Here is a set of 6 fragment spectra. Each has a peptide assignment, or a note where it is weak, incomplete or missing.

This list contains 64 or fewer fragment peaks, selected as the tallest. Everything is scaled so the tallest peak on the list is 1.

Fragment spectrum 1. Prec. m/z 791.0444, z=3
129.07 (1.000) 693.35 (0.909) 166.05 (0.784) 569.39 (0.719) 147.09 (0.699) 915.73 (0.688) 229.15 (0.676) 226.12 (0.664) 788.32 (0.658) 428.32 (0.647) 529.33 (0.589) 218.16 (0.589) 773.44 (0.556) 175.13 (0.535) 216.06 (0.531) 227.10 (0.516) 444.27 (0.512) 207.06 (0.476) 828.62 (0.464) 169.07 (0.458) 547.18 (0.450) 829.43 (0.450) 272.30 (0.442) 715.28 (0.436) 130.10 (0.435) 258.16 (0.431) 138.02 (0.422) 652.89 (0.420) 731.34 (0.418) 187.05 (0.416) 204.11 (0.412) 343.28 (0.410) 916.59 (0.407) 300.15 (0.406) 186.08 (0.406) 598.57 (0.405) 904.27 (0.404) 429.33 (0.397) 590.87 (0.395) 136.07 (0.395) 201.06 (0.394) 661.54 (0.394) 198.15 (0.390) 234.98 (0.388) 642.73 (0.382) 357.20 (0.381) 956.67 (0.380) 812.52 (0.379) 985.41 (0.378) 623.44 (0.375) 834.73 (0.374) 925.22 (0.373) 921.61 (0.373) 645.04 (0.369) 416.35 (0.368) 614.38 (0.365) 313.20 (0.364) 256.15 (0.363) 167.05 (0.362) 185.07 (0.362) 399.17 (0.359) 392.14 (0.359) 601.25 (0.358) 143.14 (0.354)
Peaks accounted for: 147.09 [y1], 218.16 [y2], 229.15 [b2], 313.20 [y3-H2O], 343.28 [b3], 428.32 [y4], 444.27 [b4], 529.33 [y5], 731.34 [y7], 788.32 [y14^2], 828.62 [y8]
Putative peptide: LDNTPASPPRS(+79.97)PTEPSDTPIAK [60%] / LDNTPAS(+79.97)PPRSPTEPSDTPIAK [20%] / LDNTPASPPRSPT(+79.97)EPSDTPIAK [10%]

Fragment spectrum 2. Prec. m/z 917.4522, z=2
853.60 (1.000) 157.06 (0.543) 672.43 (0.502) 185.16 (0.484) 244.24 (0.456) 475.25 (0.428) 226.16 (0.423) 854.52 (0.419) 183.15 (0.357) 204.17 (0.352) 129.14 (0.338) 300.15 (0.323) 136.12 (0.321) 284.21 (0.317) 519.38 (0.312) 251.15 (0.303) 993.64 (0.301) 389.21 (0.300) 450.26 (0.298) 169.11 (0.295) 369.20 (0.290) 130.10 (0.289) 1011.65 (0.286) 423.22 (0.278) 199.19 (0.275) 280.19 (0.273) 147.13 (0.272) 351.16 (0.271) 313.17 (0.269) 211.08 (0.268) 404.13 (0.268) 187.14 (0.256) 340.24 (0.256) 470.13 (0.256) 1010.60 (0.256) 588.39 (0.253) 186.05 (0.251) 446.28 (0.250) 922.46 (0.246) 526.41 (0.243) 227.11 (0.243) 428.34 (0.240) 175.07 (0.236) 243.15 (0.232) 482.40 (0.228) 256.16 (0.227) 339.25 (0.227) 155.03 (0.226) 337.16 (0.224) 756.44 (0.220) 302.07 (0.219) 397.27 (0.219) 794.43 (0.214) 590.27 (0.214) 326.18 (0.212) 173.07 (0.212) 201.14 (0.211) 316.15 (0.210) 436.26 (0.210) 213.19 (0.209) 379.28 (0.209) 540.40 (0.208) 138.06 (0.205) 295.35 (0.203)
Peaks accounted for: 129.14 [b2], 147.13 [y1], 187.14 [y2-NH3], 204.17 [y2], 404.13 [y4], 475.25 [y5], 588.39 [y6], 756.44 [y8], 853.60 [y9], 854.52 [y9 M+1], 922.46 [y10-H3PO4], 993.64 [y11-H3PO4]
Putative peptide: GAADSDLLAS(+79.97)PPAIASLGK [60%] / GAADS(+79.97)DLLASPPAIASLGK [35%]

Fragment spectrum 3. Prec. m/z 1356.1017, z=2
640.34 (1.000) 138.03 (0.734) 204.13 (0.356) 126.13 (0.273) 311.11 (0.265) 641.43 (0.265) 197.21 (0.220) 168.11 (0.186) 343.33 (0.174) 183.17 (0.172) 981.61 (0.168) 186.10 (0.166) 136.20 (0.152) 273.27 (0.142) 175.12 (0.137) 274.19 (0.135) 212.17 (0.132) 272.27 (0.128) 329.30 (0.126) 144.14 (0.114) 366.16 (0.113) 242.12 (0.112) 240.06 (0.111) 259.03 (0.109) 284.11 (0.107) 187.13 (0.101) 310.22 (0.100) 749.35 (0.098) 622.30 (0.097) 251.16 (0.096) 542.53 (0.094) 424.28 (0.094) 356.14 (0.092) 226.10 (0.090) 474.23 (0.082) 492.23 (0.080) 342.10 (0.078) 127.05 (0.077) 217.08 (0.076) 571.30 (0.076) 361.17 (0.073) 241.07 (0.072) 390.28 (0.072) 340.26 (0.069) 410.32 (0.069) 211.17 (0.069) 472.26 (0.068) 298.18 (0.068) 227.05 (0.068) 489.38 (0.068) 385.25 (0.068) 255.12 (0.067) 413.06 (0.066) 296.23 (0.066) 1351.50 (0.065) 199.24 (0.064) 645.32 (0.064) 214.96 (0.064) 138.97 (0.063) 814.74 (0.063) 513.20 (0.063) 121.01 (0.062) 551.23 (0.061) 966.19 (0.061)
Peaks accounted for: none made
Putative peptide: no reliable match

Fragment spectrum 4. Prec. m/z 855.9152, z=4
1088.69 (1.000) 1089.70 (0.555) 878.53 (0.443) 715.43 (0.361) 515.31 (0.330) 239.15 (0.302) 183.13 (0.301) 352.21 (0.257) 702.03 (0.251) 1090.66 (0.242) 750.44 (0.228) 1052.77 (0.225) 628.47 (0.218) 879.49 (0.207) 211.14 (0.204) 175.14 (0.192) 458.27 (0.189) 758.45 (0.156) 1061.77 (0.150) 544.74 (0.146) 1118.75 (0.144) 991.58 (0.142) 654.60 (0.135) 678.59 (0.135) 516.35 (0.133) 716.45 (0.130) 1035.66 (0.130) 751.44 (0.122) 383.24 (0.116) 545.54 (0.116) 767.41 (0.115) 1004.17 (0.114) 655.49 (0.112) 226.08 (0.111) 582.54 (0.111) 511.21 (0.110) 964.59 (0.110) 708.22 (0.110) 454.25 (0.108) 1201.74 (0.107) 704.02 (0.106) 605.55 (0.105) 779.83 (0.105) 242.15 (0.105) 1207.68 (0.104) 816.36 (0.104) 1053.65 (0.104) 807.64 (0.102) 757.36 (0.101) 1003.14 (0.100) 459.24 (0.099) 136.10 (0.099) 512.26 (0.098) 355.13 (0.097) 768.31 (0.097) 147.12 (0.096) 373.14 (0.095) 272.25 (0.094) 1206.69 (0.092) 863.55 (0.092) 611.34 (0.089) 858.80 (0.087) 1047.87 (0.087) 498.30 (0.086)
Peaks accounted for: 136.10 [Imm-Y], 175.14 [y1], 183.13 [b2-NH3], 383.24 [b4-H3PO4], 458.27 [y4], 498.30 [y5-NH3], 515.31 [y5], 516.35 [y5 M+1], 611.34 [y6-NH3 or b18^3], 628.47 [y6], 715.43 [y7], 716.45 [y7 M+1], 767.41 [b16-H3PO4^2], 807.64 [b16-H2O^2], 816.36 [b16^2], 878.53 [y8], 879.49 [y8 M+1], 991.58 [y9], 1061.77 [b22-H3PO4^2], 1088.69 [y10], 1089.70 [y10 M+1], 1201.74 [y11], 1206.69 [b24-H2O^2]
Putative peptide: KAS(+79.97)NPAGSGPNHHAPQLSSDSVLPLYSLGPGER [75%] / KASNPAGS(+79.97)GPNHHAPQLSSDSVLPLYSLGPGER [20%]

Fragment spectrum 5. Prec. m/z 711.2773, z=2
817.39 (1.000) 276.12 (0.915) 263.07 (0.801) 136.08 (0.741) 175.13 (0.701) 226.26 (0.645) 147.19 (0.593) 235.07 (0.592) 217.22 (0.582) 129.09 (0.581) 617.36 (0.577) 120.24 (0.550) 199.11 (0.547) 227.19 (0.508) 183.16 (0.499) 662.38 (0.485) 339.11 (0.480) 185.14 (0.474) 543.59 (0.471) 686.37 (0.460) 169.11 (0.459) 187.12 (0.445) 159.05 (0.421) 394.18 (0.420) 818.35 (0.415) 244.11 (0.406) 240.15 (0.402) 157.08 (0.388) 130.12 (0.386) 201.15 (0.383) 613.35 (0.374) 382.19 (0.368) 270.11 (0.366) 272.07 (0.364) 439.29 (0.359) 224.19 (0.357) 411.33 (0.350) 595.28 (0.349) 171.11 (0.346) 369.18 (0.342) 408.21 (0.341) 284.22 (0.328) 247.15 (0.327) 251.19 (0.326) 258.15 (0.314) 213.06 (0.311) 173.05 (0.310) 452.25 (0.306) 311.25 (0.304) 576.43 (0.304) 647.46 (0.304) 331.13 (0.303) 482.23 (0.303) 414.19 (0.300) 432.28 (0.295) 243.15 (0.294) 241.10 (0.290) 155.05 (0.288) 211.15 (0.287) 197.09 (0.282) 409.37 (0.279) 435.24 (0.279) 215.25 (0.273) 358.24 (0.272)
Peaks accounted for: 157.08 [y1-H2O], 175.13 [y1], 235.07 [a2], 263.07 [b2], 276.12 [y2], 394.18 [b3], 617.36 [y5], 662.38 [parent-H3PO4^2], 686.37 [y6-H3PO4], 817.39 [y7-H3PO4], 818.35 [y7-H3PO4 M+1]
Putative peptide: FDMLMS(+79.97)PEDTR [99%]
Modified residues: phosphorylation on S6
Cleavages seen: 5 of 10

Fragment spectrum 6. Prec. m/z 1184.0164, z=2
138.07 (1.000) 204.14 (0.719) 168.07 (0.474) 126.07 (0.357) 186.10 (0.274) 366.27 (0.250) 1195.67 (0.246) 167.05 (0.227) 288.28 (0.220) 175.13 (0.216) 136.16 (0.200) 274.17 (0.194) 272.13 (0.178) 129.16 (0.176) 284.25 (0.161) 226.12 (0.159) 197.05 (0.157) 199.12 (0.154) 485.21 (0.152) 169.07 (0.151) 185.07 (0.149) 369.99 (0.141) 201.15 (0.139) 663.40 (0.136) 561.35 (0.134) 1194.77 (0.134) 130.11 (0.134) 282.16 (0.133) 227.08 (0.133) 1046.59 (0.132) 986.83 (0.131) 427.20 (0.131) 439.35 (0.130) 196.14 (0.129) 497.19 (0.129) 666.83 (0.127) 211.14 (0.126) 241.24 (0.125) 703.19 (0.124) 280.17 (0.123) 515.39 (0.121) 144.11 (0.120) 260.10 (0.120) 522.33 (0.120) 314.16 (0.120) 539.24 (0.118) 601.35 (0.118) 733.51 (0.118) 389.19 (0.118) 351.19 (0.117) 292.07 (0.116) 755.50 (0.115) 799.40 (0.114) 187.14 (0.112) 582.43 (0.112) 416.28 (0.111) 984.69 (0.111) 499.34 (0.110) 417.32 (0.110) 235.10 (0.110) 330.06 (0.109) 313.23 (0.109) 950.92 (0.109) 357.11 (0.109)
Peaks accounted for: none made
Putative peptide: none found

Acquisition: The sample was taken from Mus musculus. Note that the instrument was Orbitrap Fusion Lumos. Fragments were measured at unit resolution, so match them within 0.5 m/z.